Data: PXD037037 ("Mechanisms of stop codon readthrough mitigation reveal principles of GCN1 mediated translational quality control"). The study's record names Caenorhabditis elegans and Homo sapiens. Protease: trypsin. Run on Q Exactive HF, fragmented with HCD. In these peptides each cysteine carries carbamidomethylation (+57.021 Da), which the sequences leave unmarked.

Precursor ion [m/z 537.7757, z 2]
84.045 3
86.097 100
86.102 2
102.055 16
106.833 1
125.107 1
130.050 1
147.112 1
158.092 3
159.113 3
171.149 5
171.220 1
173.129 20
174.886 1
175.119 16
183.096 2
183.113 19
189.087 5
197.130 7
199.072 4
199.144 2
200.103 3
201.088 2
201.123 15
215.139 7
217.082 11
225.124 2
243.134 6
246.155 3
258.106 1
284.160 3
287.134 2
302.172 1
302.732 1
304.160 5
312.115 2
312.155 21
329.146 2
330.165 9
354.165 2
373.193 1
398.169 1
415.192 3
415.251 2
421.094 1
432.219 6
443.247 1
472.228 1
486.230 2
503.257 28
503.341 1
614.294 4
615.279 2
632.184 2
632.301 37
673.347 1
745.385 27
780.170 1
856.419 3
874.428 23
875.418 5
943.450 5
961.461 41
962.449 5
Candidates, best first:
1. ISEIEAQER: 99%
Molecular formula: C44H75N13O18 | Calculated monoisotopic mass: 1073.5353 Da | Backbone bonds with an ion: 8 of 8 | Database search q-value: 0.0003 | Source protein: ATPase inhibitor mai-2, mitochondrial (mai-2, O44441) | Organism: Caenorhabditis elegans | Measured neutral mass: 1073.537 Da | Order taken from the database: none
Explained peaks:
imm. E-H2O	84.05
imm. L/I	86.10
imm. E	102.06
y1-NH3	158.09
a2	173.13
y1	175.12
b2-H2O	183.11
int(SE-CO)	189.09
int(SE-H2O)	199.07
int(AQ)	200.10
int(EA)	201.09
b2	201.12
int(EI-CO)	215.14
int(SE)	217.08
int(EI-H2O)	225.12
int(EI)	243.13
int(QE)	258.11
y2-NH3	287.13
a3	302.17
y2	304.16
b3-H2O	312.16
int(EAQ)	329.15
b3	330.17
y6^2+	373.19
y3-NH3	415.19
y3	432.22
b4	443.25
y8-H2O^2+	472.23
y4-NH3	486.23
y4	503.26
y5-H2O	614.29
y5-NH3	615.28
y5	632.30
y6	745.39
y7-H2O	856.42
y7	874.43
y8-H2O	943.45
y8	961.46